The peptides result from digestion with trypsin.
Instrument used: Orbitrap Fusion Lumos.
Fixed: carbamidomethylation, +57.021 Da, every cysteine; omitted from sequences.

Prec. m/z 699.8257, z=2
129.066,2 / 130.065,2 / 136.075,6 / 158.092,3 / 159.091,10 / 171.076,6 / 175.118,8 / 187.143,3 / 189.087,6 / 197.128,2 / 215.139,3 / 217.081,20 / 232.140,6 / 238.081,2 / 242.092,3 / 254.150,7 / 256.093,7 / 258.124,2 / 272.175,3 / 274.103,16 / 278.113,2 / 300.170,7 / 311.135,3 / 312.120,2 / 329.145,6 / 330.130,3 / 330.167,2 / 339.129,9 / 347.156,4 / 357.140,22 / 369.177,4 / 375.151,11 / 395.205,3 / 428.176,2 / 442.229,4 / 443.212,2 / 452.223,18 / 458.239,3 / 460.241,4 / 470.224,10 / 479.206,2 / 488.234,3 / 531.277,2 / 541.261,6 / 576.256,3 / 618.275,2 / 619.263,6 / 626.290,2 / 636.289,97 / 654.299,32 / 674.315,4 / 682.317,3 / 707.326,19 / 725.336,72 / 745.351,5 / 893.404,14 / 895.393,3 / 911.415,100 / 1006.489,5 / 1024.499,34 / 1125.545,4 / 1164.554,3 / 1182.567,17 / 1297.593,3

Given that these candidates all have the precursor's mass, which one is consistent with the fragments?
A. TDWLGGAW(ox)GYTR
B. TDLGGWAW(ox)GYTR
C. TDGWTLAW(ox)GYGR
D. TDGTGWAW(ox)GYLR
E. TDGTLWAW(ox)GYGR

Which one? E, TDGTLWAW(ox)GYGR. Match counts for b and y ions: 4 for A, 5 for B, 13 for C, 8 for D and 17 for E.

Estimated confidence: 0.90
Fragment assignments:
* 911.42 = y7+
* 725.34 = y6+
* 1024.50 = y8+
* 654.30 = y5+
* 357.14 = b4-H2O+
* 217.08 = b2+
* 452.22 = y4+
* 1182.57 = y10+
* 274.10 = b3+
* 375.15 = b4+
* 470.22 = b5-H2O+
* 159.09 = imm. W
* 175.12 = y1+
* 256.09 = b3-H2O+
* 300.17 = int. LW
* 232.14 = y2+
* 189.09 = a2+
* 136.08 = imm. Y
* 745.35 = b7+
* 1125.55 = y9+
* 460.24 = a5+
* 347.16 = a4+
* 674.32 = b6+
* 395.21 = y3+
* 458.24 = int. GTLW
* 158.09 = y1-NH3+
* 272.18 = int. LW-CO
* 215.14 = int. TL
* 488.23 = b5+
* 187.14 = int. TL-CO
* 1297.59 = y11+
* 1164.55 = y10-H2O+
* 278.11 = int. GYG
* 258.12 = int. WA
* 197.13 = int. TL-H2O